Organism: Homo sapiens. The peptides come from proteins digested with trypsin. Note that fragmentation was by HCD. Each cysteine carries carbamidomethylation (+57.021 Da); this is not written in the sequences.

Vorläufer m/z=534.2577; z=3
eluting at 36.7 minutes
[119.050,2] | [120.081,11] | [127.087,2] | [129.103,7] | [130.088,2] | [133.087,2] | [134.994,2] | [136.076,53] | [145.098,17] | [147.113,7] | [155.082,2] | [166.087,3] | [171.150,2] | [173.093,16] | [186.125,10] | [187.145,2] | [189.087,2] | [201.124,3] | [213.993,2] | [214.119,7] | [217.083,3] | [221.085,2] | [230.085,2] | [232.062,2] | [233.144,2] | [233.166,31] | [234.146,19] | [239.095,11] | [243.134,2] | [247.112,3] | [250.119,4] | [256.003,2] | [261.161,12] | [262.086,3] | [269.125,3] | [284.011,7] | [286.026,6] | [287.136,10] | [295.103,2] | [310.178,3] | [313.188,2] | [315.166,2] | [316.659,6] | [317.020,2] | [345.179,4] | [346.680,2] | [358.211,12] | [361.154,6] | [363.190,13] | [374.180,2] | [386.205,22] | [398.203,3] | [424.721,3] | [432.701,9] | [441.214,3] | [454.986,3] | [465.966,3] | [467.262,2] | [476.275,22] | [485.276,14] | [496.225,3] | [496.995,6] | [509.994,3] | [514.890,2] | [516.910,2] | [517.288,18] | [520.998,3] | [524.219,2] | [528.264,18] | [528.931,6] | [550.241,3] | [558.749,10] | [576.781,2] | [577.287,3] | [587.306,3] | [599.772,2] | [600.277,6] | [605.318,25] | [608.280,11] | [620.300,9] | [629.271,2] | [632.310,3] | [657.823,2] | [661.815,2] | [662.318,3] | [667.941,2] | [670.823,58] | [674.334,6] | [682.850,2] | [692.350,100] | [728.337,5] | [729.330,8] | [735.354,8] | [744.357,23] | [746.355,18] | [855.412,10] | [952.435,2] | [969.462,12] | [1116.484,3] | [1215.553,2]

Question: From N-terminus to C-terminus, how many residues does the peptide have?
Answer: It contains 14 residues.

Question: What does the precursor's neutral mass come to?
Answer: Using (m/z − 1.00728) × 3, the mass is 1599.751 Da.

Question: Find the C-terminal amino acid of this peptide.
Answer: That is lysine (K).

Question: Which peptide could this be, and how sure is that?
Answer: ATNVVM(ox)NYSEIESK, probability 99%

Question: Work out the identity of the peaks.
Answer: 129.103 = y_1-H2O+, 130.088 = y_1-NH3+, 136.076 = imm Y, 145.098 = a_2+, 147.113 = y_1+, 155.082 = b_2-H2O+, 173.093 = b_2+, 186.125 = NV-CO internal, 189.087 = SE-CO internal, 214.119 = NV internal, 217.083 = SE internal, 234.146 = y_2+, 243.134 = EI internal, 247.112 = VM(ox) internal, 262.086 = M(ox)N internal, 269.125 = b_3-H2O+, 287.136 = b_3+, 313.188 = NVV internal, 315.166 = TNV internal, 345.179 = y_3-H2O+, 346.680 = y_6++, 358.211 = a_4+, 361.154 = VM(ox)N internal, 363.190 = y_3+, 386.205 = b_4+, 467.262 = b_5-H2O+, 476.275 = y_4+, 485.276 = b_5+, 524.219 = VM(ox)NY internal, 550.241 = y_9-NH3++, 558.749 = y_9++, 587.306 = y_5-H2O+, 599.772 = y_10-NH3++, 605.318 = y_5+, 608.280 = y_10++, 632.310 = b_6+, 657.823 = y_11++, 674.334 = y_6-H2O+, 692.350 = y_6+, 728.337 = b_7-H2O+, 729.330 = b_7-NH3+, 746.355 = b_7+, 855.412 = y_7+, 952.435 = y_8-NH3+, 969.462 = y_8+, 1116.484 = y_9+, 1215.553 = y_10+

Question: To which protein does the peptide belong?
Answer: Clathrin interactor 1 (CLINT1, Q14677), residues 14 to 27.

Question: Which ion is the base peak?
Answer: m/z 692.350, ion y_6+, the last 6 residues (SEIESK), charge 1+.

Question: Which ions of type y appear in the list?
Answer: y1, y2, y3, y4, y5, y6, y7, y8, y9, y10 and y11.